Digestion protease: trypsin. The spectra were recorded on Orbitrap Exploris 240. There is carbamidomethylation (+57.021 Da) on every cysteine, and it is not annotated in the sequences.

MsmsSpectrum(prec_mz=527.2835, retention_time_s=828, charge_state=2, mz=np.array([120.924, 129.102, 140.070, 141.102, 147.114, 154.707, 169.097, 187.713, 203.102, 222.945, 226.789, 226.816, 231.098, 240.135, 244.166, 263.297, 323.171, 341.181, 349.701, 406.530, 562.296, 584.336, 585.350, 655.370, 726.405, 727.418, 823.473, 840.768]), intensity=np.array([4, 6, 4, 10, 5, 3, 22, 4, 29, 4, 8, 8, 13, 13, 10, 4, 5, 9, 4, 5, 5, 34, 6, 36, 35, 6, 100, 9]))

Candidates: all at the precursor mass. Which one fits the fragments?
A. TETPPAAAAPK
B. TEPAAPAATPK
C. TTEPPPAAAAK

TEPAAPAATPK (B). Per candidate, the matched b and y ions number 4 for A, 7 for B and 2 for C.

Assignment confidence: 99%
Labelled peaks:
| m/z | ion |
|---|---|
| 823.473 | y9 |
| 655.370 | y7 |
| 726.405 | y8 |
| 584.336 | y6 |
| 203.102 | a2 |
| 169.097 | internal PA |
| 240.135 | internal PAA |
| 231.098 | b2 |
| 244.166 | y2 |
| 141.102 | internal PA-CO |
| 341.181 | internal PAAT |
| 129.102 | y1-H2O |
| 147.114 | y1 |